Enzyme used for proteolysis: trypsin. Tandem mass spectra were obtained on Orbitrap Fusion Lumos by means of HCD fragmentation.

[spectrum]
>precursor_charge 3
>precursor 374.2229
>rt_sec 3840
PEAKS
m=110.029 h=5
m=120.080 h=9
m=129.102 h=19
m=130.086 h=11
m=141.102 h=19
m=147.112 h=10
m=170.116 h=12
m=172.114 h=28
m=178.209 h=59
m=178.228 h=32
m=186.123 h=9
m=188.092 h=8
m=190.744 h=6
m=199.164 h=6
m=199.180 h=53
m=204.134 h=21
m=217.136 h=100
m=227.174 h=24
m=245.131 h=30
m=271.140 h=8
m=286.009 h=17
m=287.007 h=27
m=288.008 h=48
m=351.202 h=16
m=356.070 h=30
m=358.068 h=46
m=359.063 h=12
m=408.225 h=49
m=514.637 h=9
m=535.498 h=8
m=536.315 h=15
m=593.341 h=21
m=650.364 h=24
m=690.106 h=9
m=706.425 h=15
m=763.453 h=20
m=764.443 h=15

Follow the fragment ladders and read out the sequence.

Given a precursor m/z of 374.2229 and a charge of 3+, the neutral mass equals 1119.647 Da.

y ions: C-terminus first, starting mass water plus a proton (19.018):
y1 147.112: +128.094 = K
y2 204.134: +57.022 = G
y3 351.202: +147.068 = F
y4 408.225: +57.023 = G
y? 650.364: +242.139 = possibly E + L/I, or K + N (order not shown)
y? 763.453: +113.089 = L/I
MH+ minus the last y ion: 357.20 = a stretch that the mass alone does not identify

The steps fix (357.20 Da)L(242.139 Da)GFGK, where a mass stands for residues that they leave open. Any L could be I.

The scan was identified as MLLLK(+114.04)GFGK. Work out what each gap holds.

MLL weighs 357.209, for the gap of 357.20.
K(+114.04) weighs 242.138, for the gap of 242.139.
Calculated mass 1119.647 Da; observed 1119.647 Da.

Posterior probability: 99%
Fragment matches:
| m/z | ion |
|---|---|
| 120.080 | Imm-F |
| 129.102 | y1-H2O |
| 130.086 | y1-NH3 |
| 147.112 | y1 |
| 186.123 | y2-H2O |
| 204.134 | y2 |
| 217.136 | a2 |
| 245.131 | b2 |
| 351.202 | y3 |
| 408.225 | y4 |
| 650.364 | y5 |
| 763.453 | y6 |